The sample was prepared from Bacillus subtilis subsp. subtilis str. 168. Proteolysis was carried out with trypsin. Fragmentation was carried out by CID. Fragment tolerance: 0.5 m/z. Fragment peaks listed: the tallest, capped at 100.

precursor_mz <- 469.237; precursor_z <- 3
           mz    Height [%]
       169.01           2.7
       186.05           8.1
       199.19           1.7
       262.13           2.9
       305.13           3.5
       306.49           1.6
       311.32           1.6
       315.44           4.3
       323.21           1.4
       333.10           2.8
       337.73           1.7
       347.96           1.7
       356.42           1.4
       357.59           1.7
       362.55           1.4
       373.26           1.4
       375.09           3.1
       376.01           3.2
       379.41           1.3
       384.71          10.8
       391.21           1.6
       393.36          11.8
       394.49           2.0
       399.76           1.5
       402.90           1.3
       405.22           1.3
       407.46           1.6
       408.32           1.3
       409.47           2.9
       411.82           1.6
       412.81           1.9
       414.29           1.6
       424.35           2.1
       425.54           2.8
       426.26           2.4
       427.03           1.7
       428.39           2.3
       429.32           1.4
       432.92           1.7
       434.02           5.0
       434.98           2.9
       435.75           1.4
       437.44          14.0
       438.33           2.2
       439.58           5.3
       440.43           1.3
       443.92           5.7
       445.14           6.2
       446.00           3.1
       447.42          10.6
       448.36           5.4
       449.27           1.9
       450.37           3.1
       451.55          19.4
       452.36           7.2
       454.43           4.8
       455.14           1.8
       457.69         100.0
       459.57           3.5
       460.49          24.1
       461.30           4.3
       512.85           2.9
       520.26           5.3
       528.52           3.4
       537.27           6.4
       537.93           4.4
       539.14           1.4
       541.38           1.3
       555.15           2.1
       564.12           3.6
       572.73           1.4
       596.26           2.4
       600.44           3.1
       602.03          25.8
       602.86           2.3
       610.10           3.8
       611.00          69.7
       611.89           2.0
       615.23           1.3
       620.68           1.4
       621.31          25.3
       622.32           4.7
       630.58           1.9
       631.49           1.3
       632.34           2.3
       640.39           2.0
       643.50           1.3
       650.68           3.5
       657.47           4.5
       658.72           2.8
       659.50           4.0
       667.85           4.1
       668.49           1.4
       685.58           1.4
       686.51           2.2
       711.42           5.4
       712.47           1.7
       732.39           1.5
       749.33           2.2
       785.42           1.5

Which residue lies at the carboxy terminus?
That is lysine (K).

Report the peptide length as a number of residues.
12 residues.

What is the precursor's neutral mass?
Taking the proton mass 1.00728 off the m/z and then multiplying by 3 gives 1404.689 Da.

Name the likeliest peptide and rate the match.
ANFKPVQTEEDK (confidence 0.99)

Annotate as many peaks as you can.
611.00: y10++
602.03: y10-H2O++
621.31: y5
393.36: b7++
384.71: b7-NH3++ or b7-H2O++
186.05: b2
520.26: y4
622.32: y5 isotope
657.47: b6
262.13: y2
333.10: b3
749.33: y6